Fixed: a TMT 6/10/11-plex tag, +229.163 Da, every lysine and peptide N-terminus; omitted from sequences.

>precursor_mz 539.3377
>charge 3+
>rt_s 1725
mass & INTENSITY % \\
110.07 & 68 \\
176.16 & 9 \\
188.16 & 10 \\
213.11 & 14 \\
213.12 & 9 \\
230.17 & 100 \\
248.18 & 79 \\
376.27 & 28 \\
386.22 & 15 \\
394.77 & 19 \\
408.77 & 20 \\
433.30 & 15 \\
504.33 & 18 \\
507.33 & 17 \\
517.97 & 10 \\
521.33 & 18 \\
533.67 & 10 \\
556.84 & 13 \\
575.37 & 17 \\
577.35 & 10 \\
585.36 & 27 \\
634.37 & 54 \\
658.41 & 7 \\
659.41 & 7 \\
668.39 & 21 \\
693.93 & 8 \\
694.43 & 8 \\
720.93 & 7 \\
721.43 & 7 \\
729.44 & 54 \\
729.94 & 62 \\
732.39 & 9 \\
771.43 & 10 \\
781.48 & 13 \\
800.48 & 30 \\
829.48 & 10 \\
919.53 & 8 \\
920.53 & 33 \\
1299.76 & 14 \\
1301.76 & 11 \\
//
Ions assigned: 230.17 tag ion, 800.48 y6, 376.27 y1, 408.77 b4^2, 521.33 b6^2, 504.33 y3, 575.37 y4, 433.30 y2, 556.84 b7^2, 533.67 precursor-NH3^3
Best candidate: GTKAPQAAGK, firm
Chemical formula: C63[13C]12H129N16[15N]3O19 | Precursor error: -7.0 ppm | Matched intensity: 30% | Backbone bonds with an ion: 5 of 9 | Observed mass: 1614.991 Da | Order not fixed by the main ion series: G1-A4, P5-Q6

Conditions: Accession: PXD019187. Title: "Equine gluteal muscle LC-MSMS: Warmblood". Sample source (organism): Equus caballus. Sample conditions: strain: Warmblood; material: gluteus medius muscle; mixed groups: myofibrillar myopathy and control horses in one TMT10 set; extract: RIPA buffer protein extract, tryptic peptides. Protein cleavage by trypsin. Data were collected on Q Exactive HF.